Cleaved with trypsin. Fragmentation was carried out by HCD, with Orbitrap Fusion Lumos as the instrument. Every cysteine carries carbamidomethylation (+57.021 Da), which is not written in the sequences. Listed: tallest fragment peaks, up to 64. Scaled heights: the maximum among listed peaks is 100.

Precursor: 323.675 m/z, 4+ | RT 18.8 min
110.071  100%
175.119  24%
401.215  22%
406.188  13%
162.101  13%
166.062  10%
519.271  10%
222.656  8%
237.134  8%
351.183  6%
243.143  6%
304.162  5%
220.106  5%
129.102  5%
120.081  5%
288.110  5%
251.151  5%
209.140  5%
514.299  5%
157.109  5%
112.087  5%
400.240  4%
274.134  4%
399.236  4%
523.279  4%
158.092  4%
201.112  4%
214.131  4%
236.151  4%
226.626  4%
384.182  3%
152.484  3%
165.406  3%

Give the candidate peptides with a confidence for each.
{"RGHTALHLACR": "99%"}

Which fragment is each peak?
110.071 = imm H | 112.087 = imm R-NH3 | 157.109 = y_1-H2O | 158.092 = y_1-NH3 | 175.119 = y_1 | 214.131 = b_2 | 226.626 = b_4²⁺ | 251.151 = internal LH | 351.183 = b_3 | 406.188 = y_3 | 519.271 = y_4 | 523.279 = b_5

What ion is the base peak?
The annotation at m/z 110.071 is imm H, which stands for the immonium ion of histidine.

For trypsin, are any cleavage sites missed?
1 altogether: after R1.

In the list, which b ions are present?
b2, b3, b4 and b5.